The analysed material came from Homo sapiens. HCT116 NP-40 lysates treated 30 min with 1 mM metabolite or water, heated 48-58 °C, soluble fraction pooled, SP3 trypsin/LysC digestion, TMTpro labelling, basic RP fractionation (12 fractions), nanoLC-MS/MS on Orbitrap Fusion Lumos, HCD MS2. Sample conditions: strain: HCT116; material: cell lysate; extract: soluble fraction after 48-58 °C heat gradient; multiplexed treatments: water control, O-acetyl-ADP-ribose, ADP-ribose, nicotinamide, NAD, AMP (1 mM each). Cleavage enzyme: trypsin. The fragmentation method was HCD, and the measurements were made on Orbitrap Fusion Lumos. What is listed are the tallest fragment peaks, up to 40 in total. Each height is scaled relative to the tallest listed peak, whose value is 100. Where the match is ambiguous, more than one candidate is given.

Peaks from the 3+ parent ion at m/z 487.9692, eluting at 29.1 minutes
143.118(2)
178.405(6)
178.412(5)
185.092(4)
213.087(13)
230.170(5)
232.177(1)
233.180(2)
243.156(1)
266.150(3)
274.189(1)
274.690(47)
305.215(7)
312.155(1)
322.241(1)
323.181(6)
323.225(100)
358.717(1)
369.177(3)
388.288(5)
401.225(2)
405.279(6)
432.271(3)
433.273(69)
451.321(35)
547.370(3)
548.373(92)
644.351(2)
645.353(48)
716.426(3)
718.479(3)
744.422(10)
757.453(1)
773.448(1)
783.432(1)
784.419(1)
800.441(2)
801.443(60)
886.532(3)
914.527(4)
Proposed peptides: not identified
Precursor neutral mass: 1460.886 Da